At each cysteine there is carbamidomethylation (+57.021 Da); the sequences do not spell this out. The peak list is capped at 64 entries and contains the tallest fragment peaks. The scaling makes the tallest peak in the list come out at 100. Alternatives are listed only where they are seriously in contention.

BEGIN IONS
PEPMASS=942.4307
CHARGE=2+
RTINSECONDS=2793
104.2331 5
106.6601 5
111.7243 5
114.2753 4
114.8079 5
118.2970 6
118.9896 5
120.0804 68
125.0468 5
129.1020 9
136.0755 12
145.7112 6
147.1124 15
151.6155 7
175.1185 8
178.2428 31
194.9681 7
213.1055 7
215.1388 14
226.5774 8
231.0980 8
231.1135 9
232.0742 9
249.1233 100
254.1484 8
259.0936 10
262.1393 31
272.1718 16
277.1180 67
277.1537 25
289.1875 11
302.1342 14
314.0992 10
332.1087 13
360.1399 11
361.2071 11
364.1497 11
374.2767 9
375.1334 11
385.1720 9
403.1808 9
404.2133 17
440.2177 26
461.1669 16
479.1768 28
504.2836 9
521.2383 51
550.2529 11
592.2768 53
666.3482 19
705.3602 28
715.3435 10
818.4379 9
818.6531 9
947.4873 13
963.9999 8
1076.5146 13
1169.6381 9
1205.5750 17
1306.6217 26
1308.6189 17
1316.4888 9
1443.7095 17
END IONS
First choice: FESDVTEEELLACVDK [very high]
Mods: only the fixed ones | Elemental formula: C80H126N18O32S | Precursor error: -2.0 ppm | Cleavages seen: 13 of 15 | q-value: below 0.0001 | From protein: Bifunctional protein FolD (folD, A0A0S3UI34) | Residues: 70-85 | Protein's organism: Prevotella intermedia | Precursor neutral mass: 1882.847 Da | Order not shown by the fragments: F1-E2
Peaks accounted for: immonium F = 120.0804, y1-H2O = 129.1020, y1 = 147.1124, int(TE) = 231.0980, int(AC) = 232.0742, a2 = 249.1233, int(EE) = 259.0936, y2 = 262.1393, b2 = 277.1180, int(SDV) = 302.1342, int(ESD-H2O) = 314.0992, int(ESD) = 332.1087, int(TEE) = 360.1399, y3 = 361.2071, b3 = 364.1497, int(CVD) = 375.1334, int(SDVT) = 403.1808, b4-H2O = 461.1669, b4 = 479.1768, y4 = 521.2383, y5 = 592.2768, y6 = 705.3602, y7 = 818.4379, y8 = 947.4873, y10 = 1205.5750, y11 = 1306.6217

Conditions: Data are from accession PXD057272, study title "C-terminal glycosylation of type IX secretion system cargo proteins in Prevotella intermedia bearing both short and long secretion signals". The sample was prepared from Prevotella intermedia ATCC 25611 = DSM 20706. Sample details: strain: ATCC 25611; medium: brain-heart infusion and tryptic soy broth with hemin, vitamin K and cysteine; time: 24 h growth. Digestion of the proteins employed trypsin. The measurements were made on Orbitrap Fusion Lumos.